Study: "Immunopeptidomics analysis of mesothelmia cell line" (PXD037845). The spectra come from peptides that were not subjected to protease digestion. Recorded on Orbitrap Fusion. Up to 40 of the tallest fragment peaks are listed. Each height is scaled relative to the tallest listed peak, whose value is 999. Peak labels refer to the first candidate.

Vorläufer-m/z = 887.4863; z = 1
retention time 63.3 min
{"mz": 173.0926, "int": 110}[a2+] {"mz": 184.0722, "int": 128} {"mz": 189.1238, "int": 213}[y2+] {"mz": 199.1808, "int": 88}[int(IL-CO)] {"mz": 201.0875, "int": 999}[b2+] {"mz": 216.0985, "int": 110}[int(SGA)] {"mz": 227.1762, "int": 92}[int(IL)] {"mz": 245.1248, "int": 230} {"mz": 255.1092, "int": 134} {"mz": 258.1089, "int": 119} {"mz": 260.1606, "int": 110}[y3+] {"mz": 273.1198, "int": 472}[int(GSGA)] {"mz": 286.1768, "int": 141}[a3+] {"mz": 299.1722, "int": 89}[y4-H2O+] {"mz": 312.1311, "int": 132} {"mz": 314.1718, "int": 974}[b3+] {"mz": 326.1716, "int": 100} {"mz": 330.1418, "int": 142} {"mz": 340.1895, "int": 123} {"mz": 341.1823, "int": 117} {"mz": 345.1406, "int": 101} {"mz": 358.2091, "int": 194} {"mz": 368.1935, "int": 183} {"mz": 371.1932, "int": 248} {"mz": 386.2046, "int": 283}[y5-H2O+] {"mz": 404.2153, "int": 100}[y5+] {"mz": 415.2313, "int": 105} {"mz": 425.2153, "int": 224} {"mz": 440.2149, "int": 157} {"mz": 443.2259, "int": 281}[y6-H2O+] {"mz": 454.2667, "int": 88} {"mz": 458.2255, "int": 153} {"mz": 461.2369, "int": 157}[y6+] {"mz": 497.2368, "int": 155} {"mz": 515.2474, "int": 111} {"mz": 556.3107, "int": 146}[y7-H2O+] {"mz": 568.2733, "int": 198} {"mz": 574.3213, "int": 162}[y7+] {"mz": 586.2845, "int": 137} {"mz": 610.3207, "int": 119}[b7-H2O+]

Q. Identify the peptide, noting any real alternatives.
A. AEILGSGAGI
Probability: 99%

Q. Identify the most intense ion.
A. m/z 201.0875 is due to b2+, that is, the first 2 residues (AE), charge 1+.